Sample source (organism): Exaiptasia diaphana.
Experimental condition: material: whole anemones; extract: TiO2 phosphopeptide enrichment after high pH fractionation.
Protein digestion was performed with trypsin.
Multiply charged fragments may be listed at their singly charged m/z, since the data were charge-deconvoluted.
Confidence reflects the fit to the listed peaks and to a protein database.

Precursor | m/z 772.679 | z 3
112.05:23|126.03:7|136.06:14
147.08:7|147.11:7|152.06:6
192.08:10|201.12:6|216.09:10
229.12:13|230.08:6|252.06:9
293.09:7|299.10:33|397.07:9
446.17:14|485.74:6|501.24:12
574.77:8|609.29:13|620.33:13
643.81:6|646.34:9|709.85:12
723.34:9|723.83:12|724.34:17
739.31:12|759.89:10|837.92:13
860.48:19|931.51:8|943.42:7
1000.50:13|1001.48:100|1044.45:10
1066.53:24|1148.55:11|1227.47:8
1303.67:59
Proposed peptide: IDSNNSS[Phospho]VDPM[Oxidation]QASLDEIRK as its M+1 isotope
Confidence: long shot, 35%
Other candidates: IDSNNS[Phospho]SVDPM[Oxidation]QASLDEIRK as its M+1 isotope (long shot, 35%); IDSNNS[Phospho]SVDP[Oxidation]MQASLDEIRK as its M+1 isotope (long shot, 10%)
The site of the modification is ambiguous.
Protein: Protein kinase domain-containing protein (A0A913X1A7); Protein positions: 339-358; Observed mass: 2315.015 Da (M+1 peak)
Peaks accounted for for the first candidate: 147.11 [y1] | 201.12 [a2] | 229.12 [b2] | 709.85 [y12²⁺] | 860.48 [y7] | 931.51 [y8] | 943.42 [y16²⁺] | 1303.67 [y11]